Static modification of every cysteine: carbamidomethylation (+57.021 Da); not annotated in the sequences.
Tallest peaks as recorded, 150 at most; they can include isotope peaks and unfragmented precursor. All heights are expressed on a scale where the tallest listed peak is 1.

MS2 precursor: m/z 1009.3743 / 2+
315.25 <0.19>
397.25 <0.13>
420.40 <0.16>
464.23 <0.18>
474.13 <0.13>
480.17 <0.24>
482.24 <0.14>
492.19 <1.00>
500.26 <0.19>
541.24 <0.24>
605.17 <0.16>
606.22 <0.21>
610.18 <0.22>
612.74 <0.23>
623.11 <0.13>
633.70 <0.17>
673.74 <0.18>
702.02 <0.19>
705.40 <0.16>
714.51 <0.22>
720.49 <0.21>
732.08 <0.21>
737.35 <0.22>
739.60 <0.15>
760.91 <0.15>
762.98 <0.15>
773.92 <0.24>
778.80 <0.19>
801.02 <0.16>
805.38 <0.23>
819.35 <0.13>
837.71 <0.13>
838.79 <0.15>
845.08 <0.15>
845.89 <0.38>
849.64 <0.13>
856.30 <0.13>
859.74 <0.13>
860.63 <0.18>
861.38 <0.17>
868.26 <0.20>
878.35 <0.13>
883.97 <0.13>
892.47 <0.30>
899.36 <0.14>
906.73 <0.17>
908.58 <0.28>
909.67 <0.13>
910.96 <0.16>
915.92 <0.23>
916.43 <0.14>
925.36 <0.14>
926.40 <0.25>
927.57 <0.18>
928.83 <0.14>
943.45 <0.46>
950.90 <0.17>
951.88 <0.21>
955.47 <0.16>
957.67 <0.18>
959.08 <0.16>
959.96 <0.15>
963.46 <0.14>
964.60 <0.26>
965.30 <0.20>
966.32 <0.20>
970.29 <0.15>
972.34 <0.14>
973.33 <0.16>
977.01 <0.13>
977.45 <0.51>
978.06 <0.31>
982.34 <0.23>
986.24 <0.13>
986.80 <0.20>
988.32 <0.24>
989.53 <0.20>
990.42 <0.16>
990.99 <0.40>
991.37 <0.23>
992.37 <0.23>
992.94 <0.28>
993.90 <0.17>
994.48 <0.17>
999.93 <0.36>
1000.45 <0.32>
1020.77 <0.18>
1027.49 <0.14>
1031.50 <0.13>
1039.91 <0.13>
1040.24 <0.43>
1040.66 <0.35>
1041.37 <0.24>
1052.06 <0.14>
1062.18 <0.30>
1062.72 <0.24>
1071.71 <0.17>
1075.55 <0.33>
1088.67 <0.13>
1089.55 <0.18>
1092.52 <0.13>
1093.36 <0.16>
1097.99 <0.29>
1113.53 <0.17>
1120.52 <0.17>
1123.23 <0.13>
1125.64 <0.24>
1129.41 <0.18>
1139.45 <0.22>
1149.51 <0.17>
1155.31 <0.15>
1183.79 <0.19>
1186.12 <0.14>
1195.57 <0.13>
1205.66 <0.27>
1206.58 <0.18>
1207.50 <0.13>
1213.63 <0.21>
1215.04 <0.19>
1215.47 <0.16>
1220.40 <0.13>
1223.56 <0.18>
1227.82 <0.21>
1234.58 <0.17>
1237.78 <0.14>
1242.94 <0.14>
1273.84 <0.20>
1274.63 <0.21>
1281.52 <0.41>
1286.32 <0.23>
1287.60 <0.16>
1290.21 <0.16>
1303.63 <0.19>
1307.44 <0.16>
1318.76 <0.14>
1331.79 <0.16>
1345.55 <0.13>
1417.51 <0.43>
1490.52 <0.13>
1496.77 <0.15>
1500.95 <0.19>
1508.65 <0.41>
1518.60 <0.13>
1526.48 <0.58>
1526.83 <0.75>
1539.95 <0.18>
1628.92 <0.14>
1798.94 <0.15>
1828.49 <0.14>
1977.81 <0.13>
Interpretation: EKEDVMMDDGMGGMPGGMM, probability 90%
Mods: none; Elemental formula: C78H128N20O30S6; Precursor error: -4.4 ppm; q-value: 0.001; From protein: Uncharacterized protein (AB1Y20_020727, A0AB34JUF9); Residues: 574-592; Measured neutral mass: 2016.734 Da
Peak assignments: [(474.13, "a4 or y5-H2O"), (492.19, "y5"), (605.17, "y6-H2O"), (623.11, "y6"), (737.35, "y8"), (868.26, "y9"), (925.36, "y10"), (999.93, "p-H2O++"), (1040.24, "y11"), (1075.55, "b9-H2O"), (1093.36, "b9"), (1155.31, "y12"), (1281.52, "b11"), (1286.32, "y13"), (1417.51, "y14"), (1508.65, "b14-H2O"), (1526.48, "b14")]

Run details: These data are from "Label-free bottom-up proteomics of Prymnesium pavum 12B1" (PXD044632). Derived from Prymnesium parvum. Conditions of this sample: strain: 12B1; material: lyophilized cell pellet; extract: tryptic peptides (urea/SDS lysate). Peptides were produced with trypsin as the protease. For these measurements the instrument was Orbitrap Fusion and fragmentation was done by CID. The fragment scans are low resolution (about ±0.5 m/z).